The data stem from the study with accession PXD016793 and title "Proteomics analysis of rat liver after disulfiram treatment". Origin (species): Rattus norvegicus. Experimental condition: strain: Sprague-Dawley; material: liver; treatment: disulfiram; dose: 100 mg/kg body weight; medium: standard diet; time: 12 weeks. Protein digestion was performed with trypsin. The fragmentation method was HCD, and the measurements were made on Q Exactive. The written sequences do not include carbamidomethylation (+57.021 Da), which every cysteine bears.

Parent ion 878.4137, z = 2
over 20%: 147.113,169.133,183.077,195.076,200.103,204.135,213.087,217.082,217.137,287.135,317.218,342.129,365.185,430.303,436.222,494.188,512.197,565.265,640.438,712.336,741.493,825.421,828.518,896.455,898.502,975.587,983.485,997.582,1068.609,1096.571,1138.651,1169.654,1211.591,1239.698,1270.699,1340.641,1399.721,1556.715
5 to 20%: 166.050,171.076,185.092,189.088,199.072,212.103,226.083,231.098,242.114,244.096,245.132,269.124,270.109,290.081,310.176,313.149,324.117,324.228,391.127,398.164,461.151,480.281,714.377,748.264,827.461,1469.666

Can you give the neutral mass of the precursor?
The neutral mass is 1754.813 Da, from (m/z − 1.00728) × 2.

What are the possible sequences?
AQSEEDLSALFEASMK
Assignment confidence: firm, 99%

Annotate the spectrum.
147.113 = y1, 365.185 = y3, 436.222 = y4, 565.265 = y5, 712.336 = y6, 825.421 = y7, 896.455 = y8, 983.485 = y9, 1096.571 = y10, 1211.591 = y11, 1340.641 = y12, 1556.715 = y14, 200.103 = b2, 287.135 = b3, 183.077 = b2-NH3, 269.124 = b3-H2O, 270.109 = b3-NH3, 398.164 = b4-H2O, 461.151 = int(SEED)

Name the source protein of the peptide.
Hydroxyacid-oxoacid transhydrogenase, mitochondrial (Adhfe1, Q4QQW3), residues 450 to 465.

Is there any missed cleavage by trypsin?
No, none.